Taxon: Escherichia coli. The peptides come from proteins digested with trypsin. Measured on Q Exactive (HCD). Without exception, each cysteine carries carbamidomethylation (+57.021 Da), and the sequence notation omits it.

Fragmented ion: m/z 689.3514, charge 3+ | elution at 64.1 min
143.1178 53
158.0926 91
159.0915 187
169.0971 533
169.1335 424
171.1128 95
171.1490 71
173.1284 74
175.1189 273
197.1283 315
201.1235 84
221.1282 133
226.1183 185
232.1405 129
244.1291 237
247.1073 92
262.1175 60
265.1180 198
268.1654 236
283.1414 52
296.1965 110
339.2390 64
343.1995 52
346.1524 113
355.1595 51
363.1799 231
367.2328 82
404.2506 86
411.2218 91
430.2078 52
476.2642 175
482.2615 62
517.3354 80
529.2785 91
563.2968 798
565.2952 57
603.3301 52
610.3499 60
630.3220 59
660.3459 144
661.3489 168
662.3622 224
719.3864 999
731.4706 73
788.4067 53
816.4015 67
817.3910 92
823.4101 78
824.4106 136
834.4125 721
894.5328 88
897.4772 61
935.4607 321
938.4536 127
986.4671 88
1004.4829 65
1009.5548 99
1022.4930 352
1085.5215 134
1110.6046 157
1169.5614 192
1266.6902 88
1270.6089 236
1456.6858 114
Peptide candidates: {"APVVDKWTFSTN[Deamidated]GVSIMGR": "high, 99%"}
Mods: deamidation on N12
Elemental formula: C92H144N24O28S
Theoretical neutral mass: 2065.0303 Da
Mass error: +1.0 ppm
Intensity explained: 74%
Bond coverage: 17 of 18
Source protein: Uncharacterized protein YgeY (ygeY, P65809)
Protein's organism: Escherichia coli
Measured neutral mass: 2065.032 Da
Residues the ladder does not order: A1-P2
Explained peaks:
m/z 158.09: y1-17
m/z 159.09: imm W
m/z 169.10: b2
m/z 169.13: int PV-28
m/z 173.13: int SI-28
m/z 175.12: y1
m/z 197.13: int PV
m/z 201.12: int SI
m/z 232.14: y2
m/z 244.13: int DK
m/z 268.17: b3
m/z 296.20: int PVV
m/z 339.24: a4
m/z 343.20: int VDK
m/z 346.15: y3-17
m/z 363.18: y3
m/z 367.23: b4
m/z 411.22: int PVVD
m/z 430.21: int DKW
m/z 476.26: y4
m/z 482.26: b5
m/z 529.28: int VDKW
m/z 563.30: y5
m/z 610.35: b6
m/z 662.36: y6
m/z 719.39: y7
m/z 816.40: y8-18
m/z 817.39: y8-17
m/z 834.41: y8
m/z 897.48: b8
m/z 935.46: y9
m/z 1004.48: y10-18
m/z 1022.49: y10
m/z 1169.56: y11
m/z 1270.61: y12
m/z 1456.69: y13